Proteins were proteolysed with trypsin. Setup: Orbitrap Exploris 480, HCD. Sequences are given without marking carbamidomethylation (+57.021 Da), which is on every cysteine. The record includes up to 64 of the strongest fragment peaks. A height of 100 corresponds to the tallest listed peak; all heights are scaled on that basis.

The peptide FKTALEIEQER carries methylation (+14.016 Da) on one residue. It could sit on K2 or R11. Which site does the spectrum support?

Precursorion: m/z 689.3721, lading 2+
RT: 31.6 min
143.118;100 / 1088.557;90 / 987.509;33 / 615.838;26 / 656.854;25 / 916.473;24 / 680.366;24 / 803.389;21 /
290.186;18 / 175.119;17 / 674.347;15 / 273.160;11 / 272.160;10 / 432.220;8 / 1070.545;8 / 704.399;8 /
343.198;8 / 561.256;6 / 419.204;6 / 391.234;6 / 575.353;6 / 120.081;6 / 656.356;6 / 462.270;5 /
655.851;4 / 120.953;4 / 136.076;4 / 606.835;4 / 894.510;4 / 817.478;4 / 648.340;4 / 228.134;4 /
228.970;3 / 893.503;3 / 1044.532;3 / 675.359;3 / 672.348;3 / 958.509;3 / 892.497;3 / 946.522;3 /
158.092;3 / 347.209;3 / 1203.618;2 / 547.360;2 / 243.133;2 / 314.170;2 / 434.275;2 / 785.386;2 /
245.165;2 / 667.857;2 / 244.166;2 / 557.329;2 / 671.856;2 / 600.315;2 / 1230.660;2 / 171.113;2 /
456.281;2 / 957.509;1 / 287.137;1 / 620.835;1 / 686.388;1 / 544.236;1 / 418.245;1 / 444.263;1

K2 bears the modification, and the peptide is FK[+14.0157]TALEIEQER. Supporting ion data: y7+ at 916.473, y8+ at 987.509 and y9+ at 1088.557. Fit: K2, not R11.

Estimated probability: 90%
Peak labels: imm. F = 120.081; y1-NH3+ = 158.092; y1+ = 175.119; int(LE) = 243.133; int(K[+14.0157]T) = 244.166; b2-NH3+ = 273.160; y2-NH3+ = 287.137; b2+ = 290.186; int(ALE) = 314.170; b3+ = 391.234; y3+ = 432.220; a4+ = 434.275; b4-H2O+ = 444.263; b4+ = 462.270; y4-NH3+ = 544.236; a5+ = 547.360; b5+ = 575.353; y10-H2O++ = 606.835; y10++ = 615.838; y5+ = 674.347; precursor-H2O++ = 680.366; b6-H2O+ = 686.388; b6+ = 704.399; y6-H2O+ = 785.386; y6+ = 803.389; b7+ = 817.478; y7+ = 916.473; b8+ = 946.522; y8+ = 987.509; y9-H2O+ = 1070.545; y9+ = 1088.557; b10+ = 1203.618; y10+ = 1230.660